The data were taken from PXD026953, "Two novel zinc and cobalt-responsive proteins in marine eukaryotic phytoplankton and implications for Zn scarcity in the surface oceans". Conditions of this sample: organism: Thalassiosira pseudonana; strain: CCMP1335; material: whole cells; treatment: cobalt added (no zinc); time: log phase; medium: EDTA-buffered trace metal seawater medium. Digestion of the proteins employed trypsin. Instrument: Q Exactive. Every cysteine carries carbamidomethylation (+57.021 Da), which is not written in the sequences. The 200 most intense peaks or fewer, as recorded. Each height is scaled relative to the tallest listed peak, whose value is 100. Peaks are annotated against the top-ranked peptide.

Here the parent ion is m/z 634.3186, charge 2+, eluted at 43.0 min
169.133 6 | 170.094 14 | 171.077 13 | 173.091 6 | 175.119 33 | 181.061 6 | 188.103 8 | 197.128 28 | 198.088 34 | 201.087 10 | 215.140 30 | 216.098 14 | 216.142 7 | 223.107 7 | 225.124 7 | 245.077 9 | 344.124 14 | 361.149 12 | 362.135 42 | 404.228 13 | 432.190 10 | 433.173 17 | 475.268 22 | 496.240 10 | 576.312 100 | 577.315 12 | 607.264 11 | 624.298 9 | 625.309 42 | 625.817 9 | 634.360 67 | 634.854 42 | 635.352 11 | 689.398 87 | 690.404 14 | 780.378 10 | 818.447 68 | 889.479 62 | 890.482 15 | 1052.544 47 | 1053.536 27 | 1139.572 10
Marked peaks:
m/z 175.119: y1 +R
m/z 404.228: y3 +TQ
m/z 475.268: y4 +A
m/z 576.312: y5 +T
m/z 689.398: y6 +I
m/z 818.447: y7 +E
m/z 889.479: y8 +A
m/z 1052.544: y9 +Y
m/z 1139.572: y10 +S
m/z 216.098: b2 +QS
m/z 198.088: b2-H2O
m/z 361.149: b3-H2O
m/z 362.135: b3-NH3
m/z 432.190: b4-H2O
m/z 433.173: b4-NH3
m/z 188.103: a2
m/z 625.309: prec-H2O 2+
m/z 173.091: int TA
m/z 197.128: int IT-H2O
m/z 201.087: int AE
m/z 215.140: int IT
m/z 216.142: int IT isotope
m/z 577.315: y5 isotope
m/z 690.404: y6 isotope
m/z 890.482: y8 isotope
First choice: QSYAEITATQR
Posterior probability: 99%
Alternatives: none in contention
PTMs: none
Theoretical neutral mass: 1266.6204 Da
Precursor error: +1.7 ppm
Explained intensity: 73%
Protein: Uncharacterized protein (THAPSDRAFT_32459, B8BVQ1)
Residues: 45-55
Residues the ladder does not order: T9-Q10